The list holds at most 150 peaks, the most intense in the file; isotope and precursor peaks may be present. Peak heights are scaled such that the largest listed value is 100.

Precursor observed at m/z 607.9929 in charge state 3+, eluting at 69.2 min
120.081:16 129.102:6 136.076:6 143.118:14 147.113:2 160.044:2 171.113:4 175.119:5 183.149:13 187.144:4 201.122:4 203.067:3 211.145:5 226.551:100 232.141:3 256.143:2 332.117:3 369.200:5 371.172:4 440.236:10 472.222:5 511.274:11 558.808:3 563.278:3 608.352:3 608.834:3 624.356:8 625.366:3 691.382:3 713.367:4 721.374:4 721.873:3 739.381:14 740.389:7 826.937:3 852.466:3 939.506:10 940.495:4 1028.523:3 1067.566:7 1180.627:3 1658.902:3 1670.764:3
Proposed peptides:
#1 GLPLC(+57.02)TIQSIDLAAHGR [near certain, 99%]
Molecular formula: C78H132N24O24S
Theoretical neutral mass: 1820.9567 Da
Backbone bonds with an ion: 13 of 16
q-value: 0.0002
Peak identities: 143.118: a2, 171.113: b2, 175.119: y1, 232.141: y2, 256.143: y5(2+), 369.200: y3, 371.172: internal PLC(+57.02), 440.236: y4, 472.222: internal PLC(+57.02)T, 511.274: y5, 624.356: y6, 713.367: internal PLC(+57.02)TIQ, 721.374: y13(2+), 721.873: y13(2+) 13C, 739.381: y7, 740.389: y7 13C, 852.466: y8, 939.506: y9, 1067.566: y10, 1180.627: y11

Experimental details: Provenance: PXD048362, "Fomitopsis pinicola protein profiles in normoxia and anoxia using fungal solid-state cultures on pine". The origin of the sample is Fomitopsis pinicola. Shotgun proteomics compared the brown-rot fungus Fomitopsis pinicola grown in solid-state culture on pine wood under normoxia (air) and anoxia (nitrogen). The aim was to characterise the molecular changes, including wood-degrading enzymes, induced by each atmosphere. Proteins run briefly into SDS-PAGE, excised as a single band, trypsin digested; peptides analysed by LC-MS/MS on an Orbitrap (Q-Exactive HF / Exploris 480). Enzymatic digestion was performed using trypsin. Instrument: Orbitrap Exploris 480.